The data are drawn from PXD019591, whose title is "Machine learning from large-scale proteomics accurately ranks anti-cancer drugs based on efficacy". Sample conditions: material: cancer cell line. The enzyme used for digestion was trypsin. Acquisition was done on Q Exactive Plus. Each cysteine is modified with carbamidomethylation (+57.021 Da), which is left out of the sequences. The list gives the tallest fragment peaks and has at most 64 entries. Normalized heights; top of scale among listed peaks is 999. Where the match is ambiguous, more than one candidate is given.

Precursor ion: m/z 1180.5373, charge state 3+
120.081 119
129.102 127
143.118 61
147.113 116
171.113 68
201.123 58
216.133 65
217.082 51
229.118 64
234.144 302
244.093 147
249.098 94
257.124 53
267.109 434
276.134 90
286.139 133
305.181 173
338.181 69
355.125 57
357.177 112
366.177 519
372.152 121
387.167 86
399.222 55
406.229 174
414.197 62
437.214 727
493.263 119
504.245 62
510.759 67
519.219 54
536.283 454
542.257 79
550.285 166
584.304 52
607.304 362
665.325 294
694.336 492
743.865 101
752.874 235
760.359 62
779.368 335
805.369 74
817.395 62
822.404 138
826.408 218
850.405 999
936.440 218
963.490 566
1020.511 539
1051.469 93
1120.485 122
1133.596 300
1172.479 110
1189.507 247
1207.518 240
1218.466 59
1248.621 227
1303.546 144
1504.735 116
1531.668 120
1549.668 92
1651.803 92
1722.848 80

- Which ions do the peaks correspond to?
  imm. F	120.081
y1-H2O	129.102
int. VA-CO	143.118
y1	147.113
int. VA	171.113
int. VE-CO	201.123
y2-H2O	216.133
int. VE	229.118
y2	234.144
int. EN	244.093
b2-H2O	249.098
int. QQ	257.124
b2	267.109
int. QF	276.134
int. GLD	286.139
y3	305.181
a3	338.181
int. LDQ	357.177
b3	366.177
int. DQQ	372.152
int. VAVE	399.222
y4	406.229
int. AVEN	414.197
b4	437.214
y5	493.263
b10^2	510.759
int. DQQF	519.219
b5	536.283
y6	550.285
y7	607.304
b6	665.325
y8	694.336
b14-H2O^2	743.865
b14^2	752.874
b7	779.368
y9-NH3	805.369
b15-H2O^2	817.395
b15^2	826.408
b8	850.405
y10	936.440
b9	963.490
b10	1020.511
y11	1051.469
y12-H3PO4	1120.485
b11	1133.596
y13-H3PO4	1207.518
y12	1218.466
b12	1248.621
b14	1504.735
y16-H3PO4	1549.668
b15	1651.803
b16	1722.848

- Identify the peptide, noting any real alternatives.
  [Acetyl]-SHVAVENALGLDQQFAGLDLNSS[Phospho]DNQSGGSTASK
How sure: 95%

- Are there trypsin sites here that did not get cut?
  No site was missed.